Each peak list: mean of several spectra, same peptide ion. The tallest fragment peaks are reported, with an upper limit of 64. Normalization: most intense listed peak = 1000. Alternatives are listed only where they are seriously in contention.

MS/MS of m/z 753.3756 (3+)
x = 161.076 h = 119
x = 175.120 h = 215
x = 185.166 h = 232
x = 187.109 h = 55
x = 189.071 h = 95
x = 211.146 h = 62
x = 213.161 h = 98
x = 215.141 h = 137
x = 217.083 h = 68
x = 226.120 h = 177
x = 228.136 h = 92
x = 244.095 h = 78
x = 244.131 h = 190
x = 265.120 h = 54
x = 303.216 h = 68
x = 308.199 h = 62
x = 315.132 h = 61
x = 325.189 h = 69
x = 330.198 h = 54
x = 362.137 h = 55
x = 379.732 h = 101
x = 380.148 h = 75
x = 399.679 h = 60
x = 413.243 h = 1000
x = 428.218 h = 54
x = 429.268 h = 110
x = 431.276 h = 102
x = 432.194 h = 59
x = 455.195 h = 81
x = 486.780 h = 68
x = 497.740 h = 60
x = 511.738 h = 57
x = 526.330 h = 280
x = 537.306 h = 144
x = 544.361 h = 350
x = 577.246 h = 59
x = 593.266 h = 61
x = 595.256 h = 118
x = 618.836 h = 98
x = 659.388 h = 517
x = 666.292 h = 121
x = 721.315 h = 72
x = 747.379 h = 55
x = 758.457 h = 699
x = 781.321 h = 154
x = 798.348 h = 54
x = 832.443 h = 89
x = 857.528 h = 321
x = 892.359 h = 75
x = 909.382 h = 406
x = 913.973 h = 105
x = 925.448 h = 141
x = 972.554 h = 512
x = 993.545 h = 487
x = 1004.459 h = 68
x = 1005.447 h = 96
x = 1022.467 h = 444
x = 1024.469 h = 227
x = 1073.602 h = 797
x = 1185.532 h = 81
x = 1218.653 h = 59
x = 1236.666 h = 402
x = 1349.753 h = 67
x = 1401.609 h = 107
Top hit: GMDKYADQLYTDVVDLQKR
Chance of being right: 0.99
Formula: C98H156N26O33S
Calculated mass: 2257.1049 Da
Intensity explained: 70%
Order not shown by the fragments: G1-M2, D3-K4
Annotation: a2+ at 161.08; y1+ at 175.12; b2+ at 189.07; internal-TD at 217.08; internal-DQ at 244.10; internal-DK at 244.13; internal-YT at 265.12; y2+ at 303.22; internal-ADQ at 315.13; y5++ at 330.20; internal-YTD-H2O at 362.14; y6++ at 379.73; internal-YTD at 380.15; internal-ADQL at 428.22; y7++ at 429.27; y3+ at 431.28; b4+ at 432.19; b8++ at 455.20; y8++ at 486.78; b9++ at 511.74; y9++ at 537.31; y4+ at 544.36; b5-H2O+ at 577.25; b10++ at 593.27; b5+ at 595.26; y10++ at 618.84; y5+ at 659.39; b6+ at 666.29; precursor-H2O+++ at 747.38; y6+ at 758.46; b7+ at 781.32; y14++ at 832.44; y7+ at 857.53; b8-NH3+ at 892.36; b8+ at 909.38; y15++ at 913.97; y8+ at 972.55; b9-H2O+ at 1004.46; b9-NH3+ at 1005.45; b9+ at 1022.47; y9+ at 1073.60; b10+ at 1185.53; y10-H2O+ at 1218.65; y10+ at 1236.67; y11+ at 1349.75; b12+ at 1401.61

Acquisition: The sample is from Escherichia coli. How were the ions fragmented? By HCD.